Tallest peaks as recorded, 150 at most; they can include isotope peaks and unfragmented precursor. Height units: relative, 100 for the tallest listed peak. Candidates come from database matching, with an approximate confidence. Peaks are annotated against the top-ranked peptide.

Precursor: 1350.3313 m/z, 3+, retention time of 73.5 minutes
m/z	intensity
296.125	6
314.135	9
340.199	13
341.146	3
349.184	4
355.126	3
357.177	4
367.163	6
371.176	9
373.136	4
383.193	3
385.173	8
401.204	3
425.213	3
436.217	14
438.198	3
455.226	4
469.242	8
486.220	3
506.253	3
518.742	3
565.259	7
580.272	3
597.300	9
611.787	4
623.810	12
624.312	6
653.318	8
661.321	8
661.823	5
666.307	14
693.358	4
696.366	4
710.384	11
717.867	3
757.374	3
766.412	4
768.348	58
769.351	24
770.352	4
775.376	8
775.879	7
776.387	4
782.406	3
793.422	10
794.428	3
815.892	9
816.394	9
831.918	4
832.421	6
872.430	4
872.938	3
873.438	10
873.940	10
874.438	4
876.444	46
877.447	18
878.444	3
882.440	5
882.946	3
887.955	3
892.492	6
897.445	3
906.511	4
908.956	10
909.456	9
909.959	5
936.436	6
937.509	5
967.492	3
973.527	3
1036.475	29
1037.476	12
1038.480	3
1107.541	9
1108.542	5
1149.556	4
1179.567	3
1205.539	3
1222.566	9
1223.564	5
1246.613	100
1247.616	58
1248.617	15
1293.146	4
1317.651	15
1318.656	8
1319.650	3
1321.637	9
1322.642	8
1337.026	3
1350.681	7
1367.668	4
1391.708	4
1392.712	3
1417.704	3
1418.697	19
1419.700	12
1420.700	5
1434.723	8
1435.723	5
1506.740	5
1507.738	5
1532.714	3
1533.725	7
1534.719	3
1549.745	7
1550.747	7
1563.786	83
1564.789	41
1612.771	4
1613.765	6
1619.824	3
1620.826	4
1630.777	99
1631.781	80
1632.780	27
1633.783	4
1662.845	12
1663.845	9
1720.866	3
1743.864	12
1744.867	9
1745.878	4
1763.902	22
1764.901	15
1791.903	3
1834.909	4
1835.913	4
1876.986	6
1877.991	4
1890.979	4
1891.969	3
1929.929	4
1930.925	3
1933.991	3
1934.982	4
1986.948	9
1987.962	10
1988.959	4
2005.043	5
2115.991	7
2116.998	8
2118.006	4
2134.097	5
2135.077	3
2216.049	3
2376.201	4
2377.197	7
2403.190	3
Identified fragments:
- y3, 349.184
- y4, 436.217
- y5, 565.259
- y6, 666.307
- y8, 876.444
- y9, 1036.475
- y9++, 518.742
- y10, 1149.556
- y11, 1246.613
- y11++, 623.810
- y12, 1317.651
- y13, 1418.697
- y14, 1533.725
- y15, 1630.777
- y15++, 815.892
- y16, 1743.864
- y16++, 872.430
- y18, 1929.929
- y19, 1986.948
- y20, 2115.991
- b3, 506.253
- b4, 653.318
- b5, 768.348
- b7, 936.436
- b8, 1107.541
- b9, 1222.566
- b9++, 611.787
- b10, 1321.637
- b10++, 661.321
- b11, 1434.723
- b11++, 717.867
- b12, 1549.745
- b12++, 775.376
- b13, 1662.845
- b13++, 831.918
- b14++, 882.440
- b15, 1834.909
- b16, 1933.991
- b16++, 967.492
- y15-H2O, 1612.771
- y15-NH3, 1613.765
- b9-NH3, 1205.539
- b11-NH3, 1417.704
- b12-NH3, 1532.714
- b14-H2O++, 873.438
- b15-H2O++, 908.956
- internal PDT-H2O, 296.125
- internal PDT, 314.135
- internal PAK(carb), 340.199
- internal AVEG, 357.177
- internal PIC(cam), 371.176
- internal EGGE, 373.136
- internal PDTA, 385.173
- internal DLTA, 401.204
- internal DPAK(carb), 455.226
- y11++ 13C, 624.312
- b10++ 13C, 661.823
- b5 13C, 769.351
- b5 13C2, 770.352
- b12++ 13C, 775.879
- b12++ 13C2, 776.387
- y15++ 13C, 816.394
- b13++ 13C, 832.421
- y16++ 13C, 872.938
- b14-H2O++ 13C, 873.940
- b14-H2O++ 13C2, 874.438
- y8 13C, 877.447
- y8 13C2, 878.444
- b14++ 13C, 882.946
- b15-H2O++ 13C, 909.456
- b15-H2O++ 13C2, 909.959
- y9 13C, 1037.476
- y9 13C2, 1038.480
- b8 13C, 1108.542
- b9 13C, 1223.564
- y11 13C, 1247.616
- y11 13C2, 1248.617
- y12 13C, 1318.656
- y12 13C2, 1319.650
- b10 13C, 1322.642
- y13 13C, 1419.700
- y13 13C2, 1420.700
- b11 13C, 1435.723
- y14 13C, 1534.719
- b12 13C, 1550.747
- y15 13C, 1631.781
- y15 13C2, 1632.780
- y15 13C3, 1633.783
- b13 13C, 1663.845
- y16 13C, 1744.867
- y16 13C2, 1745.878
- b15 13C, 1835.913
- y18 13C, 1930.925
- b16 13C, 1934.982
- y19 13C, 1987.962
- y19 13C2, 1988.959
- y20 13C, 2116.998
- y20 13C2, 2118.006
Peptide: RYWFDPAK(carb)DVLDLTAVEGGELPDTAPIC(cam)PITESSSR
Assignment confidence: 0.90
Formula: C178H274N46O60S | Precursor error: +4.9 ppm | Backbone bonds with an ion: 28 of 35 | Protein match: YncE family protein (NITINOP_0139, A0A0S4KS31) | Location: 168-203 | Neutral mass: 4047.972 Da

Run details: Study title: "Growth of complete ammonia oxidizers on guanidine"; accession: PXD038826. Source species: Candidatus Nitrospira inopinata. Digestion of the proteins employed trypsin. Spectra were acquired by HCD fragmentation; the instrument was Q Exactive HF.